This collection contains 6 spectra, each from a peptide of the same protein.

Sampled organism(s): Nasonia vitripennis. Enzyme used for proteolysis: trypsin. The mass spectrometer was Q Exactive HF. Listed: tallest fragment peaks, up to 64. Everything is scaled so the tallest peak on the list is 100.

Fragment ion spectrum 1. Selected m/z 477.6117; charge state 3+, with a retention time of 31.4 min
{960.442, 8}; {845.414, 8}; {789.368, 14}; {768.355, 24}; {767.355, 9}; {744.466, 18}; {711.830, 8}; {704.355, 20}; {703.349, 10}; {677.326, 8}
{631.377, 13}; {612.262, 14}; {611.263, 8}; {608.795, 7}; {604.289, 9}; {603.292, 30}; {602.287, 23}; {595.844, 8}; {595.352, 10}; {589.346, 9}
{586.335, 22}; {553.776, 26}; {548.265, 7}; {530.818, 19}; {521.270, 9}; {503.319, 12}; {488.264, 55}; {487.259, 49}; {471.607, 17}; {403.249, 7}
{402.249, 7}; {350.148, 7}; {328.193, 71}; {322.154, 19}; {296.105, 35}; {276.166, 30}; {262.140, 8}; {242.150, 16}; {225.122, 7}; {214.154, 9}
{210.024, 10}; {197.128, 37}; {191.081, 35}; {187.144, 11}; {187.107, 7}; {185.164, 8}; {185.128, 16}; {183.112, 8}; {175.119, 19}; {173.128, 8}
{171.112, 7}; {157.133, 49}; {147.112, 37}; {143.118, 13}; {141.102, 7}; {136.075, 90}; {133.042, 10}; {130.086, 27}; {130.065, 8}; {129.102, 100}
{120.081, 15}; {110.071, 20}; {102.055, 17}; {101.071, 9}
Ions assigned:
147.112  y1
503.319  y5
631.377  y6
744.466  y7
530.818  y10++
595.352  y11++
242.150  b2
129.102  y1-H2O
130.086  y1-NH3
586.335  y11-H2O++
225.122  b2-NH3
101.071  a1
214.154  a2
471.607  precursor-H2O+++
102.055  E immonium
Proposed peptide: QLESTKLQTVGVK (0.99)

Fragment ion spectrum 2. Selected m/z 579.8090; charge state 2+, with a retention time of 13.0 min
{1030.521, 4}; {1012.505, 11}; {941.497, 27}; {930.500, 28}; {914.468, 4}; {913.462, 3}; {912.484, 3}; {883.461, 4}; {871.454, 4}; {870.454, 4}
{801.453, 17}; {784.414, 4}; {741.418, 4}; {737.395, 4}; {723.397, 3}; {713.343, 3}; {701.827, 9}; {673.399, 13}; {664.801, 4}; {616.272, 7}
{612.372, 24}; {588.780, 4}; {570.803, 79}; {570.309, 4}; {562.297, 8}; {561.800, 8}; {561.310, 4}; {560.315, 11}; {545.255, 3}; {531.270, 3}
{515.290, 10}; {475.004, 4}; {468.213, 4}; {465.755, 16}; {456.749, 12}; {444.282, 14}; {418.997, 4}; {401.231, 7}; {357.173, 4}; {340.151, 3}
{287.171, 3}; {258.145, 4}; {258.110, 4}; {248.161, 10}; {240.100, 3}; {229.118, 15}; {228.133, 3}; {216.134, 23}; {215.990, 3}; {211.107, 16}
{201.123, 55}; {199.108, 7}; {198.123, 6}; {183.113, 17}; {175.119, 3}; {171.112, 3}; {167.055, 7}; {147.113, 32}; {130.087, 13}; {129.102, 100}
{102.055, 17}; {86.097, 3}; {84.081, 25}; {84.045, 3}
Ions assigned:
147.113  y1
560.315  y4
673.399  y5
801.453  y6
401.231  y6++
930.500  y7
465.755  y7++
515.290  y8++
229.118  b2
883.461  b7
1012.505  b8
129.102  y1-H2O
130.087  y1-NH3
258.145  y2-H2O
912.484  y7-H2O
456.749  y7-H2O++
211.107  b2-H2O
340.151  b3-H2O
468.213  b4-H2O
737.395  b6-H2O
102.055  a1
201.123  a2
570.803  precursor-H2O++
240.100  internal EQ-H2O
258.110  internal EQ
84.045  E-H2O immonium
84.081  K-NH3 immonium
86.097  L/I immonium
Proposed peptide: EVEQLRQEK (0.99)

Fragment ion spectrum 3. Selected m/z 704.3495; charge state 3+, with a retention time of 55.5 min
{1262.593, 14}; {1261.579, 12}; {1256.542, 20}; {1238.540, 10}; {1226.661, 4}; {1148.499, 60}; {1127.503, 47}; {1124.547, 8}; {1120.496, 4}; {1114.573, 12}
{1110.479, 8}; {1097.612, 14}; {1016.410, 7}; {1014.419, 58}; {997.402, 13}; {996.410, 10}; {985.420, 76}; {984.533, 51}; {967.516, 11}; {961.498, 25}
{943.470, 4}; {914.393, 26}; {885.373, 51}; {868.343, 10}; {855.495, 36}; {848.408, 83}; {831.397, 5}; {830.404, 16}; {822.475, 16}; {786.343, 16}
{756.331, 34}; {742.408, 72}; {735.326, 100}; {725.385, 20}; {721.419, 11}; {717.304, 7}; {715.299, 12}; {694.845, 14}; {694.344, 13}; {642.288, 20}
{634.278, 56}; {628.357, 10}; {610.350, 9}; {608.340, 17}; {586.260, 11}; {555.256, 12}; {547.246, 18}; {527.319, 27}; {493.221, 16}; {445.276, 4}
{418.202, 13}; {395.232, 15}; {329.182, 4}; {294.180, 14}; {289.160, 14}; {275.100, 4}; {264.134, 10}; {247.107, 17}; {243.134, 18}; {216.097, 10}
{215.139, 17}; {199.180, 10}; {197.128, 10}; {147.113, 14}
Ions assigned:
147.113  y1
294.180  y2
395.232  y3
555.256  y4
642.288  y5
756.331  y6
885.373  y7
1014.419  y8
1127.503  y9
1256.542  y10
527.319  b5
628.357  b6
742.408  b7
855.495  b8
984.533  b9
1097.612  b10
1226.661  b11
868.343  y7-NH3
996.410  y8-H2O
997.402  y8-NH3
1110.479  y9-NH3
1238.540  y10-H2O
610.350  b6-H2O
725.385  b7-NH3
967.516  b9-NH3
197.128  internal IT-H2O
215.139  internal IT
216.097  internal TN
243.134  internal IE
329.182  internal ITN
Proposed peptide: KVEGITNIELEENSC[Carbamidomethyl]TFK (0.99)
Probably co-isolated: AYDHVEAQAYILTSEEGGR/3 at m/z 703.67, with y3 289.160, y4 418.202, y5 547.246, b5 586.260, y6 634.278, b6 715.299, y7 735.326, b7 786.343, y8 848.408, b8 914.393, y9 961.498, y10 1124.547, b10 1148.499, b11 1261.579

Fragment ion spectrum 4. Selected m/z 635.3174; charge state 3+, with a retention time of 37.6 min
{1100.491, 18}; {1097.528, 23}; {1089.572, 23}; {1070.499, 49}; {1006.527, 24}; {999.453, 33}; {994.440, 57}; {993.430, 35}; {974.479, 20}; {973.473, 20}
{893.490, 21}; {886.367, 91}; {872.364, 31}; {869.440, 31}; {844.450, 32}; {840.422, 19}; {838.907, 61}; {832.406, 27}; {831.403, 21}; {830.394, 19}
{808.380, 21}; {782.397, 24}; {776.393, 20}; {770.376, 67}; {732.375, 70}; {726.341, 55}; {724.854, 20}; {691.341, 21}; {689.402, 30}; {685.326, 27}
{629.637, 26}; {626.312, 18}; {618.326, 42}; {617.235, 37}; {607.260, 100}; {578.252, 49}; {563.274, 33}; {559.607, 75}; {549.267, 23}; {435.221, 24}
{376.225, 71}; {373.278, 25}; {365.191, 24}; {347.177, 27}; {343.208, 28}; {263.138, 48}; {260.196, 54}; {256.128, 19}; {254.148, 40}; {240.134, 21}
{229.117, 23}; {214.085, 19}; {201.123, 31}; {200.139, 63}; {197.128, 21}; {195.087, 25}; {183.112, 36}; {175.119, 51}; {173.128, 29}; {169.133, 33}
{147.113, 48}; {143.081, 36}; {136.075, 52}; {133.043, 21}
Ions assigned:
175.119  y1
343.208  y3
618.326  y5
732.375  y6
869.440  y7
435.221  y7++
1097.528  y9
549.267  y9++
685.326  y12++
770.376  y14++
838.907  y15++
559.607  y15+++
365.191  b3
830.394  y15-NH3++
347.177  b3-H2O
200.139  a2
629.637  precursor-NH3+++
256.128  internal TGP
Proposed peptide: NIHGINTGPMHNFQPAR (0.99)

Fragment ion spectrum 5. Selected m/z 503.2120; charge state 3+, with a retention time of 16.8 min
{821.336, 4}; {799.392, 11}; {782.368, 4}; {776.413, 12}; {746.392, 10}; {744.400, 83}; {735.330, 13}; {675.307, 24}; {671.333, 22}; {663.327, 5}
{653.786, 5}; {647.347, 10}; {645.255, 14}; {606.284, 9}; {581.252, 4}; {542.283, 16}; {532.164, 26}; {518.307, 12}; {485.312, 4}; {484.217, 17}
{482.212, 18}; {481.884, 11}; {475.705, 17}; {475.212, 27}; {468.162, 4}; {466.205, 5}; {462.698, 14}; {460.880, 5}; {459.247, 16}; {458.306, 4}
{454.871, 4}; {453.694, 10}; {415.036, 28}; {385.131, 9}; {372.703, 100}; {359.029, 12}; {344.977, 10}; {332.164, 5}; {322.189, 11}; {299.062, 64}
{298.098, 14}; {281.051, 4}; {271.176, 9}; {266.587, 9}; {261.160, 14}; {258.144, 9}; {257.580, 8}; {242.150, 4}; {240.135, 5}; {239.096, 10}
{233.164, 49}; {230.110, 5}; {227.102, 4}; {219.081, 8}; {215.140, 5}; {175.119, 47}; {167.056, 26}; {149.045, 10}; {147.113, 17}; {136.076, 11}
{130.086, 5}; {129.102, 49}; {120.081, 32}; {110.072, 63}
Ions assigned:
175.119  y1
322.189  y2
459.247  y3
606.284  y4
735.330  y5
298.098  b2
385.131  b3
532.164  b4
266.587  b4++
645.255  b5
542.283  y4-CH4SO
671.333  y5-CH4SO
799.392  y6-CH4SO
257.580  b4-H2O++
581.252  b5-CH4SO
481.884  precursor-CH4SO+++
110.072  H immonium
120.081  F immonium
Proposed peptide: HC[Carbamidomethyl]SM[Oxidation]LQEM[Oxidation]HFR (0.99)

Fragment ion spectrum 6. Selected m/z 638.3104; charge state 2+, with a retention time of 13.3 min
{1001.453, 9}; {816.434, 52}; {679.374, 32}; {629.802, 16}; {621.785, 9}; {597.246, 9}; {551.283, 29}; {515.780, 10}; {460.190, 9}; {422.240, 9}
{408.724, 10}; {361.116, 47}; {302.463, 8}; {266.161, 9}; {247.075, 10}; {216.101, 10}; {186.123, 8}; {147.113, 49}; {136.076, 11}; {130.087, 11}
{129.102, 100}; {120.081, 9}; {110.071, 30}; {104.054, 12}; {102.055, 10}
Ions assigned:
147.113  y1
422.240  y3
551.283  y4
679.374  y5
816.434  y6
408.724  y6++
247.075  b2
361.116  b3
460.190  b4
597.246  b5
1001.453  b8
129.102  y1-H2O
130.087  y1-NH3
629.802  precursor-NH3++
266.161  internal HK
102.055  E immonium
104.054  M immonium
110.071  H immonium
120.081  F immonium
Proposed peptide: MDNVHKEFQK (0.99)

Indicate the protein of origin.
Agenet-like domain-containing protein (100121281, A0A7M7HC41).

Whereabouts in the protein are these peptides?
MDNVHKEFQK (143-152), HCSMLQEMHFR (180-190), QLESTKLQTVGVK (208-220), KVEGITNIELEENSCTFK (271-288), EVEQLRQEK (392-400), NIHGINTGPMHNFQPAR (409-425).

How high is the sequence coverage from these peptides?
78 out of 642 residues (12%).